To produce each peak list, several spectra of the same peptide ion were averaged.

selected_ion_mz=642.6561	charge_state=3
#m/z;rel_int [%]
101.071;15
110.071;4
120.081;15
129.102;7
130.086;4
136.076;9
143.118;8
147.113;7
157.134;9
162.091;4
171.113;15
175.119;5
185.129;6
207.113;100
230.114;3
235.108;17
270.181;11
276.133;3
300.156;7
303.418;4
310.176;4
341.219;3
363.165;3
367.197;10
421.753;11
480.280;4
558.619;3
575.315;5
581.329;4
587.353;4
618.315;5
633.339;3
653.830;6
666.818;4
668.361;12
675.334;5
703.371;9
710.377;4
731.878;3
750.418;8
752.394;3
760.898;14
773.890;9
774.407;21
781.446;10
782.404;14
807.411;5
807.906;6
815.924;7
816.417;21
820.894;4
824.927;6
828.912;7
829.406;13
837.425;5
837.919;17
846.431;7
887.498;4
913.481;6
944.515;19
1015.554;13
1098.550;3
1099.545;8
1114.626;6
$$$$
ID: SFQTLN[+0.9840]HC[+57.0215]RLSTLGYK
Match probability: 98%
Elemental formula: C84H132N24O26S
Share of listed intensity explained: 54%
Ion assignments:
m/z 147.113: y1
m/z 310.176: y2
m/z 367.197: y3
m/z 480.280: y4
m/z 581.329: y5
m/z 668.361: y6
m/z 781.446: y7
m/z 675.334: y11 2+
m/z 731.878: y12 2+
m/z 782.404: y13 2+
m/z 846.431: y14 2+
m/z 235.108: b2
m/z 363.165: b3
m/z 129.102: y1-H2O
m/z 130.086: y1-NH3
m/z 666.818: y11-NH3 2+
m/z 773.890: y13-NH3 2+
m/z 837.425: y14-H2O 2+
m/z 837.919: y14-NH3 2+
m/z 207.113: a2
m/z 143.118: LG-CO internal
m/z 171.113: LG internal
m/z 230.114: QT internal
m/z 276.133: FQ internal
m/z 101.071: immonium Q
m/z 110.071: immonium H
m/z 120.081: immonium F
m/z 136.076: immonium Y

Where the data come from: Species: Escherichia coli. Dissociation method: HCD.